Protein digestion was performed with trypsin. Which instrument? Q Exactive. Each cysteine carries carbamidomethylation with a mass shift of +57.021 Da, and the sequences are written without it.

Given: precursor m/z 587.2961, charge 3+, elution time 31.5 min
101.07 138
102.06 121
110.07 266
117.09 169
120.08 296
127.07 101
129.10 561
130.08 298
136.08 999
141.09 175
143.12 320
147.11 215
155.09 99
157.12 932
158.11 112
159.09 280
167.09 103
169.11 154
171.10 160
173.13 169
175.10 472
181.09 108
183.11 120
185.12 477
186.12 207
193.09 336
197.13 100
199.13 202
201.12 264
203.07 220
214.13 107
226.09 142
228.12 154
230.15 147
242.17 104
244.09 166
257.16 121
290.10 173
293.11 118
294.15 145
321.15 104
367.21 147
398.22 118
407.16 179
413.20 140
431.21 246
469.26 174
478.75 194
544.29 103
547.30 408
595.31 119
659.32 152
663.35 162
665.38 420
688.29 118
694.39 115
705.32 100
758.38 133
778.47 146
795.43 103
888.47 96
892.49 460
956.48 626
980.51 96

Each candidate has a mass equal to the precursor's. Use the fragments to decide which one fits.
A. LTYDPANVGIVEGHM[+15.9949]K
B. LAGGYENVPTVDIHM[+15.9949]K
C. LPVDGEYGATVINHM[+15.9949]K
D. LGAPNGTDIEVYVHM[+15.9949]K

Select B (LAGGYENVPTVDIHM[+15.9949]K).

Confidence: 99%
Assigned peaks: 147.11 (y1), 294.15 (y2), 431.21 (y3), 544.29 (y4), 659.32 (y5), 758.38 (y6), 956.48 (y8), 478.75 (y8²⁺), 705.32 (b7), 230.15 (y2-CH4SO), 367.21 (y3-CH4SO), 321.15 (y5-H2O²⁺), 694.39 (y6-CH4SO), 892.49 (y8-CH4SO), 688.29 (b7-NH3), 407.16 (int. YEN), 413.20 (int. PTVD), 102.06 (imm E), 110.07 (imm H), 136.08 (imm Y)